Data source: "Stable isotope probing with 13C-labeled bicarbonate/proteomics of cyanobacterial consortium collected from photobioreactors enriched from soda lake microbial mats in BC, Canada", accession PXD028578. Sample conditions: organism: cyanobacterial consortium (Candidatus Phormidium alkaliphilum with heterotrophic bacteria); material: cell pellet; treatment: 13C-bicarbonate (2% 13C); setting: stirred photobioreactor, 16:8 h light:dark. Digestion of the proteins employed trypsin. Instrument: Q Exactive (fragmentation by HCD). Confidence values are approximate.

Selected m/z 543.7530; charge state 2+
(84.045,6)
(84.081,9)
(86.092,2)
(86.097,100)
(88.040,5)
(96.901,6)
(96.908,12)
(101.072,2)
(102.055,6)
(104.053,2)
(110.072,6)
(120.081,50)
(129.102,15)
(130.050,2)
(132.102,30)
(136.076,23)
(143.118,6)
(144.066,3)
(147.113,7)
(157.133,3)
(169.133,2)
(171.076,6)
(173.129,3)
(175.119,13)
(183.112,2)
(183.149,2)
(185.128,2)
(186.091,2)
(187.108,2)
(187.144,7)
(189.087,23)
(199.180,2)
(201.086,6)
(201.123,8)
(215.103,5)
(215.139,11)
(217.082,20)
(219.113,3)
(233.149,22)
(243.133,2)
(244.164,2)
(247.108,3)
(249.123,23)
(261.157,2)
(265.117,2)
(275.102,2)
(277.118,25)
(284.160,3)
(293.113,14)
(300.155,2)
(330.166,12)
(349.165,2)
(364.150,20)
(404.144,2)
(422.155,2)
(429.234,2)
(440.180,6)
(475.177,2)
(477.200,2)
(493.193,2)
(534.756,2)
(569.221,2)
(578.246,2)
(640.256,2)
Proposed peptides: {"FEYEAVDTL": 0.98}
Modifications: none
Molecular formula: C50H71N9O18
Theoretical neutral mass: 1085.4917 Da
Intensity explained: 74%
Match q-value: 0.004
Order taken from the database: F1-E2, V6-D7
Labelled peaks:
y1	132.10
y2	233.15
b2	277.12
b3	440.18
b4	569.22
b5	640.26
y2-H2O	215.14
y3-H2O	330.17
y4-H2O	429.23
a2	249.12
int. VD-CO	187.11
int. DT-CO	189.09
int. EA	201.09
int. VD	215.10
int. DT	217.08
int. EY-CO	265.12
int. EY-H2O	275.10
int. EY	293.11
int. EAV	300.16
int. YEA	364.15
int. EYE-H2O	404.14
int. EYE	422.16
int. EYEA	493.19
immonium E-H2O	84.05
immonium L/I	86.10
immonium D	88.04
immonium E	102.06
immonium F	120.08
immonium Y	136.08